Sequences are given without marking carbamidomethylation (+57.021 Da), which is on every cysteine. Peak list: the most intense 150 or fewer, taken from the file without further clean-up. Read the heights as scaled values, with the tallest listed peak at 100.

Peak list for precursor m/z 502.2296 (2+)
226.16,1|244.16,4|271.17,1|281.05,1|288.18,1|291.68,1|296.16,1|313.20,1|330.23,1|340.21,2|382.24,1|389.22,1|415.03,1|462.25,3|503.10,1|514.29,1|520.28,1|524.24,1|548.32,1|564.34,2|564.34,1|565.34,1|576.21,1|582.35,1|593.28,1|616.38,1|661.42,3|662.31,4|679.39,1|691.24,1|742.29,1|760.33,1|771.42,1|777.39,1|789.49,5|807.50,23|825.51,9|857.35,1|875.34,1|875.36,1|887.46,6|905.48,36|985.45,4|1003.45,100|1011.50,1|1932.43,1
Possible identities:
* RRS(+79.97)LS(+79.97)PK (prob. 90%)
PTMs: phosphorylation on S3 and phosphorylation on S5; Mass error: +3.3 ppm; Explained intensity: 50%; Residues the ladder does not order: none
Peak identities: [(1003.45, "precursor"), (662.31, "b5-H3PO4"), (244.16, "y2"), (593.28, "b4"), (226.16, "y2-H2O"), (742.29, "b5-H2O"), (524.24, "y4"), (691.24, "y5"), (857.35, "b6")]

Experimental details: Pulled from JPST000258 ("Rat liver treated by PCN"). Taxonomy: Rattus rattus. Liver subcellular fractionation (homogenate supernatant, membrane, cytosol); phosphopeptide enrichment; SWATH and data-dependent acquisition on a TripleTOF 5600. Experimental condition: material: liver. Protein digestion was performed with trypsin. Which instrument? TripleTOF 5600.